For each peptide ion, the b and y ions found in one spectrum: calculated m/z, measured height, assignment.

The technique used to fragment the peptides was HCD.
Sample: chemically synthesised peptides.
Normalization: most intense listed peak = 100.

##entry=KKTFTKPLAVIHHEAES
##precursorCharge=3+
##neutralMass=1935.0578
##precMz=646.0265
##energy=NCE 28
mz;RelativeIntensity;label
106.050;18;y1
129.102;100;b2(2+)
235.092;7;y2
257.197;28;b2
306.130;4;y3
358.245;7;b3
367.732;7;b6(2+)
416.258;7;b7(2+)
435.172;3;y4
472.800;24;b8(2+)
496.743;3;y9(2+)
505.313;6;b4
508.319;24;b9(2+)
557.853;33;b10(2+)
572.231;22;y5
601.812;36;y11(2+)
606.361;16;b5
614.395;12;b11(2+)
665.859;4;y12(2+)
682.924;22;b12(2+)
709.290;25;y6
716.383;4;y13(2+)
734.456;31;b6
751.454;18;b13(2+)
789.917;13;y14(2+)
815.975;28;b14(2+)
822.374;24;y7
840.441;97;y15(2+)
851.494;36;b15(2+)
904.489;57;y16(2+)
916.015;27;b16(2+)
921.442;19;y8
992.480;21;y9
1105.564;4;y10
1202.616;24;y11

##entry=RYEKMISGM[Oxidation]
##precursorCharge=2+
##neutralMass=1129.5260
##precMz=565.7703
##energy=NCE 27
mz;RelativeIntensity;label
166.053;95;y1
223.075;48;y2
310.107;77;y3
354.679;4;b5(2+)
411.221;12;b6(2+)
423.191;14;y4
449.214;12;b3
454.737;11;b7(2+)
483.247;12;b8(2+)
554.231;7;y5
577.309;25;b4
682.326;5;y6
708.350;36;b5
811.369;4;y7
821.434;100;b6
908.466;34;b7
965.487;43;b8
974.432;5;y8

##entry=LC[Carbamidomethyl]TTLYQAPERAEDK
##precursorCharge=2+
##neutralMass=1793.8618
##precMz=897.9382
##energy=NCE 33
mz;RelativeIntensity;label
147.113;10;y1
262.140;17;y2
274.122;56;b2
375.170;16;b3
391.182;2;y3
476.217;17;b4
589.301;8;b5
603.791;2;y10(2+)
618.321;10;y5
660.333;6;y11(2+)
710.857;7;y12(2+)
752.365;9;b6
761.381;20;y13(2+)
841.396;16;y14(2+)
844.416;98;y7
880.423;10;b7
915.453;76;y8
1043.512;60;y9
1206.575;100;y10
1319.659;33;y11
1420.707;22;y12
1521.754;26;y13
1533.737;2;b13

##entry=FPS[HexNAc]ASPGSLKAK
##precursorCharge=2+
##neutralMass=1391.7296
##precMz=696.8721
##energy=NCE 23
mz;RelativeIntensity;label
218.150;30;y2
245.128;49;b2
623.338;85;y11(2+)
693.309;15;b5
700.435;100;y7
787.467;52;y8
858.504;17;y9
1148.616;17;y10

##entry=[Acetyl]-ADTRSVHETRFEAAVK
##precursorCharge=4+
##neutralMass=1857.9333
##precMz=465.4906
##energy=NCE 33
mz;RelativeIntensity;label
147.113;100;y1
246.181;18;y2
388.255;8;y4
396.544;25;y10(3+)
405.199;10;b7(2+)
461.261;32;y8(2+)
469.720;8;b8(2+)
486.231;15;b4
491.236;35;b12(3+)
514.915;53;b13(3+)
525.783;31;y9(2+)
538.594;25;b14(3+)
544.294;34;y14(3+)
573.263;32;b5
582.636;53;y15(3+)
594.312;29;y10(2+)
643.846;9;y11(2+)
672.331;62;b6
736.350;64;b12(2+)
771.868;75;b13(2+)
807.387;90;b14(2+)

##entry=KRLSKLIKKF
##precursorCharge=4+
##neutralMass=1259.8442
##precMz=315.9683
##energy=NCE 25
mz;RelativeIntensity;label
166.086;44;y1
294.181;70;y2
307.211;70;b5(2+)
324.726;19;y5(2+)
326.223;11;y8(3+)
363.753;22;b6(2+)
365.929;15;b9(3+)
378.257;100;y9(3+)
388.773;19;y6(2+)
398.287;11;b3
420.295;11;b7(2+)
422.276;81;y3
432.289;26;y7(2+)
484.342;22;b8(2+)
485.319;59;b4
488.831;37;y8(2+)
535.360;30;y4
613.414;7;b5
648.444;19;y5
839.583;7;b7
863.571;7;y7

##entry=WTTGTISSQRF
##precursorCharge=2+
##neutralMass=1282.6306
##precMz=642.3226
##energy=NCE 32
mz;RelativeIntensity;label
166.086;10;y1
288.134;12;b2
322.187;3;y2
450.246;4;y3
537.278;20;y4
624.310;69;y5
737.394;32;y6
838.442;17;y7
895.463;45;y8
996.511;100;y9
1097.559;38;y10

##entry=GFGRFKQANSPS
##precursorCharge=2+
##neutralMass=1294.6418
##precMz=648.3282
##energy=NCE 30
mz;RelativeIntensity;label
203.103;100;y2
290.135;19;y3
418.220;5;b4
446.743;4;b8(2+)
517.773;6;y9(2+)
547.281;40;b10(2+)
565.288;10;b5
595.807;10;b11(2+)
693.383;14;b6
821.442;12;b7
892.479;11;b8
1006.522;20;b9
1093.554;32;b10

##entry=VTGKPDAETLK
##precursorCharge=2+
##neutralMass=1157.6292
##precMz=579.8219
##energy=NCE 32
mz;RelativeIntensity;label
147.113;12;y1
201.123;9;b2
260.197;4;y2
361.245;6;y3
386.240;3;b4
387.206;4;y7(2+)
451.253;8;y8(2+)
479.764;9;y9(2+)
490.287;1;y4
530.288;26;y10(2+)
561.324;11;y5
598.320;2;b6
676.351;3;y6
773.404;100;y7
798.399;3;b8
899.447;4;b9
901.499;2;y8
958.520;21;y9
1012.531;2;b10
1059.568;6;y10

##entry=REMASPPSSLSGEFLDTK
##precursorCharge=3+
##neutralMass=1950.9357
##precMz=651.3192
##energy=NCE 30
mz;RelativeIntensity;label
147.113;9;y1
248.160;27;y2
336.660;10;b6(2+)
363.187;16;y3
385.187;4;b7(2+)
417.191;4;b3
476.271;7;y4
488.229;7;b4
575.261;100;b5
623.340;16;y5
689.348;15;y13(2+)
752.383;7;y6
769.366;2;b7
809.404;35;y7
856.398;13;b8
896.436;67;y8
943.430;21;b9
1009.520;8;y9
1096.552;4;y10
1183.584;8;y11
1280.637;6;y12

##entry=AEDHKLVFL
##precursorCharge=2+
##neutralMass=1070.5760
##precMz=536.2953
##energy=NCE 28
mz;RelativeIntensity;label
132.102;21;y1
201.087;20;b2
279.170;100;y2
316.114;6;b3
347.680;2;b6(2+)
378.239;2;y3
378.742;9;y6(2+)
397.214;16;b7(2+)
436.255;32;y7(2+)
453.173;11;b4
470.748;70;b8(2+)
500.777;11;y8(2+)
581.268;19;b5
619.418;10;y5
694.352;42;b6
756.477;12;y6
793.420;91;b7
871.504;15;y7
940.489;20;b8

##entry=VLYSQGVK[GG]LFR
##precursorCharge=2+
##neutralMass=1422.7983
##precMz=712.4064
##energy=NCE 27
mz;RelativeIntensity;label
175.119;15;y1
213.160;64;b2
322.187;19;y2
376.223;20;b3
417.253;2;y6(2+)
435.271;21;y3
463.255;8;b4
481.283;8;y7(2+)
524.799;25;y8(2+)
591.314;9;b5
606.330;98;y9(2+)
648.335;7;b6
662.872;24;y10(2+)
677.409;43;y4
747.404;5;b7
776.478;16;y5
833.499;100;y6
961.558;44;y7
989.541;6;b8
1048.590;94;y8
1102.625;5;b9
1211.653;80;y9
1249.694;4;b10
1324.737;3;y10